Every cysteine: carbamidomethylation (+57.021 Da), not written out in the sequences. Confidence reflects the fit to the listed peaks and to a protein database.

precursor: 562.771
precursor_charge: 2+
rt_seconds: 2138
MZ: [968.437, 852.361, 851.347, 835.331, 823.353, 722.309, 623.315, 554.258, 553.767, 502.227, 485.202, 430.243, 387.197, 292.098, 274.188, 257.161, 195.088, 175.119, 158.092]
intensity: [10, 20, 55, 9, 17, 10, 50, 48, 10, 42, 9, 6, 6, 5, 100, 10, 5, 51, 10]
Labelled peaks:
274.188,y2+
851.347,b7+
175.119,y1+
623.315,y5+
554.258,prec-NH3++
502.227,b4+
257.161,y2-NH3+
722.309,b6+
553.767,prec-H2O++
968.437,y8+
158.092,y1-NH3+
485.202,b4-NH3+
387.197,b3+
Proposed sequence: RTEDYGEVR, probability 0.98
Calculated mass: 1123.5258 Da | Matched intensity: 87% | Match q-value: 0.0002 | Measured neutral mass: 1123.527 Da | Residues the ladder does not order: T2-E3, Y5-G6

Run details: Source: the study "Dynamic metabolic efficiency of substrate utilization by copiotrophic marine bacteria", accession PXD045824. Species listed for the study: Alteromonas macleodii and Ruegeria pomeroyi DSS-3. The sample: strain: DSS-3; material: cells; medium: acetate. The digest was prepared with trypsin. Instrument | Orbitrap Fusion.